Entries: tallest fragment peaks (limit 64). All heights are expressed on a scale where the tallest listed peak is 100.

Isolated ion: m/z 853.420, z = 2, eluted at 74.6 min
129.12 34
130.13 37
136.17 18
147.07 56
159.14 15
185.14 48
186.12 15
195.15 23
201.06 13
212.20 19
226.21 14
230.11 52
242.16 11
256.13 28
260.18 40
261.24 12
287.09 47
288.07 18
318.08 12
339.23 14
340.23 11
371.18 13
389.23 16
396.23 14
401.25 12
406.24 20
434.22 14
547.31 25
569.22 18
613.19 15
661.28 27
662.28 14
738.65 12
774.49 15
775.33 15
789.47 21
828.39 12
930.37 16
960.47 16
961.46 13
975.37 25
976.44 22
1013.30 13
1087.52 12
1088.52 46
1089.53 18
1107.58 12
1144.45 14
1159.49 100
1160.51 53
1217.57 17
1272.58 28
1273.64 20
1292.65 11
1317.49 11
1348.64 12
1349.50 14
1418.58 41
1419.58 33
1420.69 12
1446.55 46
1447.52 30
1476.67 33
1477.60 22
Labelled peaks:
ion	m/z
y1-H2O	129.12
y1	147.07
b2-H2O	212.20
b2	230.11
y2-H2O	242.16
y2	260.18
b3	287.09
y3-H2O	371.18
y3	389.23
b4	434.22
y5 or b5	547.31
y8	828.39
y9	975.37
y10	1088.52
y10 isotope	1089.53
y11	1159.49
y11 isotope	1160.51
y12	1272.58
y12 isotope	1273.64
b13	1317.49
b14	1446.55
b14 isotope	1447.52
y14	1476.67
y14 isotope	1477.60
Best hit: TQGFLALFSGDTGEIK with a sodium ion in place of a proton (+21.982 Da) (unlocalised) (highly likely)
Protein: RuvB-like 2 (RUVBL2, Q9Y230); Residues: 254-269; Measured neutral mass: 1704.825 Da

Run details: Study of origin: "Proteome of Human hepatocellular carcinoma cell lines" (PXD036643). Taxonomy: Homo sapiens. Experimental condition: run type: fraction series; strain: HCCLM3; material: cultured cells; health: hepatocellular carcinoma; medium: DMEM with 10% fetal bovine serum; extract: whole-cell lysate tryptic peptides, high-pH reversed-phase fractionated; fraction: 6. Digested with trypsin. Tandem mass spectra were obtained on Q Exactive HF by means of HCD fragmentation. Fragment tolerance: 0.5 m/z.